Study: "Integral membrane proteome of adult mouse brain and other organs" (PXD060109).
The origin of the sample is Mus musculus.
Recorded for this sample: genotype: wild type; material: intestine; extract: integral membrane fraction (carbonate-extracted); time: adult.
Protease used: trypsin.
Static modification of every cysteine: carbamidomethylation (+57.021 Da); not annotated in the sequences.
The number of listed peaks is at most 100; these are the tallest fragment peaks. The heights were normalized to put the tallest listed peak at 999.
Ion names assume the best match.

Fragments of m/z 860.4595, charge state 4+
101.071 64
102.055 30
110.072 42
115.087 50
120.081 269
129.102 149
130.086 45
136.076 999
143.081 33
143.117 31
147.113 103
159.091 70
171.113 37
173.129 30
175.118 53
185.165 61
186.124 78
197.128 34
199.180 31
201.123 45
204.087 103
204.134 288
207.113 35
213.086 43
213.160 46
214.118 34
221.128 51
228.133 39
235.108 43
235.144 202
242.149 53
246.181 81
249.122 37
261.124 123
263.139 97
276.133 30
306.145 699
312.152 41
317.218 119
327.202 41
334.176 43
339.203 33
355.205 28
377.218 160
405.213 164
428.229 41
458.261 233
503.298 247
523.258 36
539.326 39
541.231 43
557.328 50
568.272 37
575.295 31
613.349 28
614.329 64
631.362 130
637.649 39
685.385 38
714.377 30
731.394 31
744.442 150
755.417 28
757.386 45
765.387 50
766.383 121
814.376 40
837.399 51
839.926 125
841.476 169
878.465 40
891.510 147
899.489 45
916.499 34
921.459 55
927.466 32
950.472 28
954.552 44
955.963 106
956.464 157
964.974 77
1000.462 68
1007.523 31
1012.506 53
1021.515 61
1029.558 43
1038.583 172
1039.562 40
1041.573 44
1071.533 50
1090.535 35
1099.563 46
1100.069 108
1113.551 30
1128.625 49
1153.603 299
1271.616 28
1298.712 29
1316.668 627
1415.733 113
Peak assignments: 101.071 (Imm-Q) | 102.055 (Imm-E) | 120.081 (Imm-F) | 129.102 (y1-H2O) | 130.086 (y1-NH3) | 136.076 (Imm-Y) | 147.113 (y1) | 246.181 (y2) | 306.145 (int SAF) | 327.202 (int VQV) | 458.261 (y4) | 539.326 (y5-H2O) | 557.328 (y5) | 614.329 (b11-NH3(2+)) | 685.385 (y6) | 714.377 (b19(3+)) | 757.386 (b14-H2O(2+)) | 766.383 (b14(2+)) | 839.926 (b15(2+)) | 841.476 (y8) | 921.459 (b16(2+)) | 954.552 (y9) | 955.963 (b17-H2O(2+)) | 956.464 (b17-NH3(2+)) | 964.974 (b17(2+)) | 1012.506 (b18-H2O(2+)) | 1021.515 (b18(2+)) | 1099.563 (b20(2+)) | 1100.069 (b20(2+) isotope) | 1128.625 (y11)
Match: KASLDRPFTDLESAFYSIVGLSSLGVQVPDVK
Confidence: 99%
Bonds covered: 15 of 31 | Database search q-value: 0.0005 | Protein: Dolichyl-diphosphooligosaccharide--protein glycosyltransferase subunit 2 (Rpn2, Q9DBG6) | Taxon: Mus musculus | Observed mass: 3437.809 Da | Cleavage: one end was not made by the enzyme | Order not shown by the fragments: K1-A14, G25-V26, P29-D30